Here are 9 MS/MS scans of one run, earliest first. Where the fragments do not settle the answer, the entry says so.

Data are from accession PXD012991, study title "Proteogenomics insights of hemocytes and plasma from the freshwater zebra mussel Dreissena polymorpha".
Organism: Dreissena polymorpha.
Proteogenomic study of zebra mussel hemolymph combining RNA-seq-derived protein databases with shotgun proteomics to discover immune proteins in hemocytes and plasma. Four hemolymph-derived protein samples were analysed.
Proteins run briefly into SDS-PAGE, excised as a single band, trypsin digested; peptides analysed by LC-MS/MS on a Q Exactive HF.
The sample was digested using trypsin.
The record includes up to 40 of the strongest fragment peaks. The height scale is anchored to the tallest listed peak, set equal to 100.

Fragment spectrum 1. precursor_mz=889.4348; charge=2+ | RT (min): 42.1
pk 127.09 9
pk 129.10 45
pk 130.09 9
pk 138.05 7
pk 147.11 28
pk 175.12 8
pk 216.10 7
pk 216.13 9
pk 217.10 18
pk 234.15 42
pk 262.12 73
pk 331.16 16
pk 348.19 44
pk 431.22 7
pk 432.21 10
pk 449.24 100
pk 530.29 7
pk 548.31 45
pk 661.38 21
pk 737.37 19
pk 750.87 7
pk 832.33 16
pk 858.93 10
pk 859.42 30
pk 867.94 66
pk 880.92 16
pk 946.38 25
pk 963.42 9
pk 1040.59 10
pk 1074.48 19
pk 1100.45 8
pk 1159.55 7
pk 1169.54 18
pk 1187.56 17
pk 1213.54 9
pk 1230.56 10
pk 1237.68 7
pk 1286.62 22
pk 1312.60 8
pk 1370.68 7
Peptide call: FNFGNDHNK(carb)IVTNSK (prob. 90%)
PTMs: carbamylation on K9; Bond coverage: 9 of 14
Marked peaks:
  129.10 y1-H2O
  130.09 y1-NH3
  147.11 y1
  216.10 int TN
  216.13 y2-H2O
  234.15 y2
  262.12 b2
  331.16 y3-NH3
  348.19 y3
  431.22 y4-H2O
  432.21 y4-NH3
  449.24 y4
  530.29 y5-H2O
  548.31 y5
  661.38 y6
  832.33 b7
  880.92 p-NH3(2+)
  946.38 b8
  1100.45 b9-NH3
  1213.54 b10-NH3
  1230.56 b10
  1312.60 b11-NH3

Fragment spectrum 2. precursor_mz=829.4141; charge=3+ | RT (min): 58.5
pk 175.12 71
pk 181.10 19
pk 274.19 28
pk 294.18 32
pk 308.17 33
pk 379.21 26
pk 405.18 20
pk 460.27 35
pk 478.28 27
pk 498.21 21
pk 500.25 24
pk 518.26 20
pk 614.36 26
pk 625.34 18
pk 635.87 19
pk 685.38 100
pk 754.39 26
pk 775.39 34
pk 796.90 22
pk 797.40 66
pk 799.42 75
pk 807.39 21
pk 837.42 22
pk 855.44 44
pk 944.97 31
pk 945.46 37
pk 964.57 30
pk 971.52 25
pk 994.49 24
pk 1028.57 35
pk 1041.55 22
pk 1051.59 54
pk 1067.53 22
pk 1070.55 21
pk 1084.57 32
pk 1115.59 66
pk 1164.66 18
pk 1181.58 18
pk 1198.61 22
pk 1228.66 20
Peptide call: C(cam)TVHVWDSDDIMPRDELLKR at M+1 (prob. 60%) / other (prob. 40%)
Marked peaks:
  175.12 y1
  498.21 b4
  635.87 y10(2+)
  944.97 y15(2+)
  994.49 y16(2+)

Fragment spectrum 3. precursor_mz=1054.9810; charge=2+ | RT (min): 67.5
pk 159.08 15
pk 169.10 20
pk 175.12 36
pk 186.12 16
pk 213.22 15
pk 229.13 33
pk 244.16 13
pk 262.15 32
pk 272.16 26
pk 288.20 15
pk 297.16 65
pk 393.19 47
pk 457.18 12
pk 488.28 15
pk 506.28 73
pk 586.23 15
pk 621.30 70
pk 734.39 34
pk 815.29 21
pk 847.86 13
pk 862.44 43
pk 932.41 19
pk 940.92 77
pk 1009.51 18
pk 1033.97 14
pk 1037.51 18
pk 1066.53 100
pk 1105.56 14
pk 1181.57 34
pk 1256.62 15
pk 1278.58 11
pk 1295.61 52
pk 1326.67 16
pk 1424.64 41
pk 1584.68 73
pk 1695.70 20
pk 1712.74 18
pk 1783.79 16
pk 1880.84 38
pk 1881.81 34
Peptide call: GK(carb)PAQC(cam)ENDGFQIDIMSR (prob. 75%) / (carb)-GKPAQC(cam)ENDGFQIDIMSR (prob. 10%)
The doubt is over which residue is modified.
Marked peaks for the first candidate:
  169.10 int PA
  175.12 y1
  229.13 b2
  262.15 y2
  297.16 int PAQ
  393.19 y3
  457.18 int PAQC(cam)
  506.28 y4
  586.23 int PAQC(cam)E
  621.30 y5
  734.39 y6
  847.86 y14-H2O(2+)
  862.44 y7
  932.41 y16-NH3(2+)
  940.92 y16(2+)
  1009.51 y8
  1066.53 y9
  1181.57 y10
  1278.58 y11-NH3
  1295.61 y11
  1424.64 y12
  1584.68 y13
  1695.70 y14-NH3
  1712.74 y14
  1783.79 y15
  1880.84 y16

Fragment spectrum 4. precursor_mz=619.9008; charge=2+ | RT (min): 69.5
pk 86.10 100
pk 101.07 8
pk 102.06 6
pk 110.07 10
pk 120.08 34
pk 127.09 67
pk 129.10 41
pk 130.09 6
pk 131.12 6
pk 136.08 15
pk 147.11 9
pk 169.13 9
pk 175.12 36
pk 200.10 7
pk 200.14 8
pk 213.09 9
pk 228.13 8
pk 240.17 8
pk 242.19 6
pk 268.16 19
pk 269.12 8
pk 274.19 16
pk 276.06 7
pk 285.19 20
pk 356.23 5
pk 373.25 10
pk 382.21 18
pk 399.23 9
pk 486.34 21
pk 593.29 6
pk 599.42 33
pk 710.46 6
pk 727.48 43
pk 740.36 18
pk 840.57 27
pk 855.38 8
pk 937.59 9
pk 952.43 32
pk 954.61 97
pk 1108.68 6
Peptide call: LK(carb)NLQILVVR (prob. 90%)
PTMs: carbamylation on K2; Bond coverage: 8 of 9
Marked peaks:
  86.10 L/I immonium
  101.07 Q immonium
  175.12 y1
  200.14 int NL-CO
  228.13 int NL
  268.16 b2-NH3
  274.19 y2
  285.19 b2
  356.23 y3-NH3
  373.25 y3
  382.21 b3-NH3
  399.23 b3
  486.34 y4
  599.42 y5
  710.46 y6-NH3
  727.48 y6
  840.57 y7
  954.61 y8
  1108.68 y9-NH3

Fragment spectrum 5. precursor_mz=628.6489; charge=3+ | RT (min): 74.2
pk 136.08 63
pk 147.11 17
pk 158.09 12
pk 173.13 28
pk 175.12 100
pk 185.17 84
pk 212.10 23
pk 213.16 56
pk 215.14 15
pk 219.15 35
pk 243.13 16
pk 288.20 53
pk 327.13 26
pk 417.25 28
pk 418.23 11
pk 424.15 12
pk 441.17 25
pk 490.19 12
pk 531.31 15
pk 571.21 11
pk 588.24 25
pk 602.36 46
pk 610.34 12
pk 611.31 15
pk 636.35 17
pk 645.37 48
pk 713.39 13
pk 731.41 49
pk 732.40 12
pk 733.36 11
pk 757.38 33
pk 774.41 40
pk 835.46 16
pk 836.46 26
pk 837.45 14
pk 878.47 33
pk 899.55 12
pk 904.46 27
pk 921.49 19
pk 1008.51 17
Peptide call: VLYPNDNFFEGK(carb)ELR (prob. 65%) / (carb)-VLYPNDNFFEGKELR (prob. 15%) / other (prob. 20%)
The doubt is over which residue is modified.
Marked peaks for the first candidate:
  136.08 Y immonium
  158.09 y1-NH3
  175.12 y1
  185.17 a2
  212.10 int PN
  213.16 b2
  215.14 int EL-CO
  243.13 int EL
  288.20 y2
  327.13 int PND
  417.25 y3
  441.17 int PNDN
  490.19 int YPND
  588.24 int PNDNF
  645.37 y5
  757.38 y6-NH3
  774.41 y6
  904.46 y7-NH3
  921.49 y7

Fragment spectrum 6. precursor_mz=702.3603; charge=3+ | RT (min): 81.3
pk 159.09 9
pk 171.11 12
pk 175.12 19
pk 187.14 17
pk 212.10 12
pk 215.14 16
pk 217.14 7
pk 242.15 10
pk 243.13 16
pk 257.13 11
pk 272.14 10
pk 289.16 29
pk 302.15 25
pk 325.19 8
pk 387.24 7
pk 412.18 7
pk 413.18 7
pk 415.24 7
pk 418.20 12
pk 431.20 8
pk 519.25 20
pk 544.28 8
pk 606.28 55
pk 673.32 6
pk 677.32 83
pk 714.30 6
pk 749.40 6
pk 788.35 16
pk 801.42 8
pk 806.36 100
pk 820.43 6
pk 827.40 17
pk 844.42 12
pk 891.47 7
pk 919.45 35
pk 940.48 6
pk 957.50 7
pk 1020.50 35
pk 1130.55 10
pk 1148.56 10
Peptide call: IGMLEEK(carb)LQTLEASTENR (prob. 90%)
PTMs: carbamylation on K7; Bond coverage: 16 of 17
Marked peaks:
  171.11 b2
  175.12 y1
  187.14 int TL-CO
  215.14 int TL
  242.15 int LQ
  243.13 int LE
  272.14 y2-NH3
  289.16 y2
  302.15 b3
  387.24 a4
  415.24 b4
  418.20 y3
  431.20 int GMLE
  519.25 y4
  544.28 b5
  606.28 y5
  673.32 b6
  677.32 y6
  788.35 y7-H2O
  806.36 y7
  827.40 b7-NH3
  844.42 b7
  919.45 y8
  940.48 b8-NH3
  957.50 b8
  1020.50 y9
  1130.55 y10-H2O
  1148.56 y10

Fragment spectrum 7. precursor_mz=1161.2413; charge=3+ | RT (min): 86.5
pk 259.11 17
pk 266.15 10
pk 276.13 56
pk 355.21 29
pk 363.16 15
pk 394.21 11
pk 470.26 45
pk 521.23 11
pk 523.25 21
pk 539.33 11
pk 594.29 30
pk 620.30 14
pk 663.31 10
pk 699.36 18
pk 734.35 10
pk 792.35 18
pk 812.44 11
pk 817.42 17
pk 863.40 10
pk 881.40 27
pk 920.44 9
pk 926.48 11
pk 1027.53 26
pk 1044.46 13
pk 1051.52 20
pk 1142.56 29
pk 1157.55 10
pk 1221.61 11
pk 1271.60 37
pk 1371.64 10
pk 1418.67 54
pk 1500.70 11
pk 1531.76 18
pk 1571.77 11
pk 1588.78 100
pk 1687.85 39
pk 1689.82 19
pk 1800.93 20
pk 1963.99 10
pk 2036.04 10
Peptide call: TGALQEVM(ox)AIWDLHGTGAITN(deam)TAVSHLEGDISR at M+1 (prob. 15%) / GGRQSVNGLPTC(cam)ESMVLYQLNKPLSTEAMDGK at M+1 (prob. 5%) / TGALQEVM(ox)AIWDLHGTGAITNTAVSHLEGDISR at M+2 (prob. 5%) / other (prob. 75%)
Marked peaks for the first candidate:
  699.36 b7
  926.48 y8
  1500.70 y14
  1963.99 b19-NH3

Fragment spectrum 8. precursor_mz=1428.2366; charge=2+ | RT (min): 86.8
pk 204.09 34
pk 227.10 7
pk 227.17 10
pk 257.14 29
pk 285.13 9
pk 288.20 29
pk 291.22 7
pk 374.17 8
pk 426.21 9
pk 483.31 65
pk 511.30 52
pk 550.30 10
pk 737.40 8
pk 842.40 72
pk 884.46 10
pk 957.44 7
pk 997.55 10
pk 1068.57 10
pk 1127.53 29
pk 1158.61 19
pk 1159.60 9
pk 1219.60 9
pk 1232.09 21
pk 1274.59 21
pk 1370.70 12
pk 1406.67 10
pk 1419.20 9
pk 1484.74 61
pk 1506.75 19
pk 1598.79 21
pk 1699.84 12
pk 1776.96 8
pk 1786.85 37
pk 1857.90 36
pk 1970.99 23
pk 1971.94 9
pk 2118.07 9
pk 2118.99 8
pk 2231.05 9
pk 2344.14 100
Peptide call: IIFHPEFLASTNPLFGLDYEEFVR at M+1 (prob. 99%)
PTMs: none; Bond coverage: 14 of 23
Marked peaks:
  227.10 int PE
  227.17 b2
  257.14 int FH-CO
  285.13 int FH
  374.17 int PEF
  483.31 a4
  511.30 b4
  550.30 y4
  737.40 b6
  842.40 y6
  884.46 b7
  957.44 y7
  997.55 b8
  1068.57 b9
  1127.53 y9
  1232.09 y21-H2O(2+)
  1274.59 y10
  1370.70 b12
  1419.20 p-NH3(2+)
  1484.74 y12
  1598.79 y13
  1699.84 y14
  1786.85 y15
  1857.90 y16
  1970.99 y17
  2118.07 y18
  2344.14 y20

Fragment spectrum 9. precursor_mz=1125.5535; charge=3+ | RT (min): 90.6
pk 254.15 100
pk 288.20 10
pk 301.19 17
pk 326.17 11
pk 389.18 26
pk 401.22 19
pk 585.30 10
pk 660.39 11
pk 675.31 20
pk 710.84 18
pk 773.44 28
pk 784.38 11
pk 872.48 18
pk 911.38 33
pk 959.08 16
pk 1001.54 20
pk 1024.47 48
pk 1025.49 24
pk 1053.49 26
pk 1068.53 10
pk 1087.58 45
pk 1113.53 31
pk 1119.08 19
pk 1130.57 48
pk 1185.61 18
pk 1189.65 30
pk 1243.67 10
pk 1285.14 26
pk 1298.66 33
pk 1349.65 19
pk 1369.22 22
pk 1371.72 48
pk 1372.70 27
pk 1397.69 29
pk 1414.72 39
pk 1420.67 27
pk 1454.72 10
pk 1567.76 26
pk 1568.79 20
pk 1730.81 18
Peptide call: ILDGEMDHIPEVAFYMVGNIEEVVQK(carb)AER (prob. 40%) / other (prob. 60%)
Marked peaks:
  326.17 int PEV
  675.31 b12(2+)
  710.84 b13(2+)
  773.44 y6
  784.38 b14(2+)
  872.48 y7
  911.38 b8
  1001.54 y8
  1024.47 b9
  1130.57 y9
  1243.67 y10
  1349.65 b12
  1397.69 y12-NH3
  1414.72 y12
  1420.67 b13
  1567.76 b14
  1730.81 b15